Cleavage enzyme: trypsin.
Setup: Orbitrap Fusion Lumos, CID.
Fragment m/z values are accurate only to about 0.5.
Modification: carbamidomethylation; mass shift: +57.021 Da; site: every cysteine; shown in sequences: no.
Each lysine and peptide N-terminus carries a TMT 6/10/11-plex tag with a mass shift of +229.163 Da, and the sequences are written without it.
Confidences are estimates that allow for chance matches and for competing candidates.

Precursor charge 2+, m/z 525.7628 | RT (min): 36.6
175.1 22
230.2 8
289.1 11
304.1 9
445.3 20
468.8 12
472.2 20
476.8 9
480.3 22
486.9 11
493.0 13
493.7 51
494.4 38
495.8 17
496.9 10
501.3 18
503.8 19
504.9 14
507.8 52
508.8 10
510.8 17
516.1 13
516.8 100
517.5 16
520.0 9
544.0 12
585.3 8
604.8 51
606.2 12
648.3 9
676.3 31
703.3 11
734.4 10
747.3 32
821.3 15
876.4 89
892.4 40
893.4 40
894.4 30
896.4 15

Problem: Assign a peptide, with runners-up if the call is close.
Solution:
1. SQACAER | secure, 99%

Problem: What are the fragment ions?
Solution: 175.1 is y1 | 289.1 is a1 | 304.1 is y2 | 445.3 is b2 | 516.8 is precursor-H2O^2 | 606.2 is y5 | 676.3 is b4 | 734.4 is y6 | 747.3 is b5 | 876.4 is b6

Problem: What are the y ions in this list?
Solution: y1, y2, y5 and y6.